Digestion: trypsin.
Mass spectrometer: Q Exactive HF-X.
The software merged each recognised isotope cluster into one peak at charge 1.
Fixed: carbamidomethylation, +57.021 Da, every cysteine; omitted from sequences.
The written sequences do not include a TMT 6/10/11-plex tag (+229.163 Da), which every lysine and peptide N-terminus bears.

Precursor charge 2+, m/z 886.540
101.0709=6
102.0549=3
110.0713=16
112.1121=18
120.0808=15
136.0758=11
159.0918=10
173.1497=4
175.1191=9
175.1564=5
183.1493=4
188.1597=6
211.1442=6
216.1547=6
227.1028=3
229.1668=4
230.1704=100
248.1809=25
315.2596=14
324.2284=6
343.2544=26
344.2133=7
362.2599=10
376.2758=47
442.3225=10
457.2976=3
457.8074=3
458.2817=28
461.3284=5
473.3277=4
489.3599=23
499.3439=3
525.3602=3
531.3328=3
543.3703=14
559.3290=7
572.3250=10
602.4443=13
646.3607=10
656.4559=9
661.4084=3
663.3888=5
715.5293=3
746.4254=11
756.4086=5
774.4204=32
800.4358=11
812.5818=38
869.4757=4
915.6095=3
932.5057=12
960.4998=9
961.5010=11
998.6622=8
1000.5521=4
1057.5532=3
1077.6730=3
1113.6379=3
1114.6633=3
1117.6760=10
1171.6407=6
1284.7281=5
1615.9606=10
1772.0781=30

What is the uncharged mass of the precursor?
Take the m/z, subtract 1.00728, multiply what remains by 2, and you get 1771.065 Da.

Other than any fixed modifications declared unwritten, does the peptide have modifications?
No modification to report.

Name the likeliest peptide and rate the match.
LDTSQWPLLLK 0.99

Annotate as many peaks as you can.
- 101.0709: imm(Q)
- 159.0918: imm(W)
- 230.1704: tag ion
- 315.2596: a1
- 324.2284: internal PLL
- 343.2544: b1
- 376.2758: y1
- 458.2817: b2
- 489.3599: y2
- 531.3328: a3
- 559.3290: b3
- 602.4443: y3
- 646.3607: b4
- 715.5293: y4
- 746.4254: a5
- 756.4086: b5-H2O
- 774.4204: b5
- 812.5818: y5
- 932.5057: a6
- 960.4998: b6
- 961.5010: b6 13C
- 998.6622: y6
- 1057.5532: b7
- 1772.0781: precursor

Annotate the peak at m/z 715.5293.
m/z 715.5293 represents y4, namely the last 4 residues (LLLK), charge 1+.